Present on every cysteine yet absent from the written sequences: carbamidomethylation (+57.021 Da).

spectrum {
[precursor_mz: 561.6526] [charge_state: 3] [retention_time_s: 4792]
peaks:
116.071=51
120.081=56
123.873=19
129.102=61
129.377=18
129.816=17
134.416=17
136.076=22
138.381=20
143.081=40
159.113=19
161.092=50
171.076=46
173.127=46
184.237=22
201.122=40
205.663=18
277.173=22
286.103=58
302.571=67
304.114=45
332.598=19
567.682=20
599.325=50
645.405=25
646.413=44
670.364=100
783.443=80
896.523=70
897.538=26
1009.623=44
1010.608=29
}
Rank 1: STDLASVLLLASLHSR (prob. 90%)
Modified residues: none; Precursor error: -0.2 ppm; Backbone bonds with an ion: 6 of 15; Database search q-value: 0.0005; Taxon: Aspergillus brasiliensis; Observed mass: 1681.936 Da
Peaks accounted for: 599.325 = y5, 670.364 = y6, 783.443 = y7, 896.523 = y8, 1009.623 = y9, 304.114 = b3, 171.076 = b2-H2O, 286.103 = b3-H2O, 161.092 = a2, 173.127 = SL-CO internal, 201.122 = SL internal

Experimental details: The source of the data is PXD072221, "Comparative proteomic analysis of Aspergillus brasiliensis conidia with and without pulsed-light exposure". The analysed material came from Aspergillus brasiliensis CBS 101740. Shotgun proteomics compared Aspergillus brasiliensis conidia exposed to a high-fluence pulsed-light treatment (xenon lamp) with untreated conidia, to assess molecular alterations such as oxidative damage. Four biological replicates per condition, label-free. enzyme=trypsin. MS instrument: Q Exactive HF.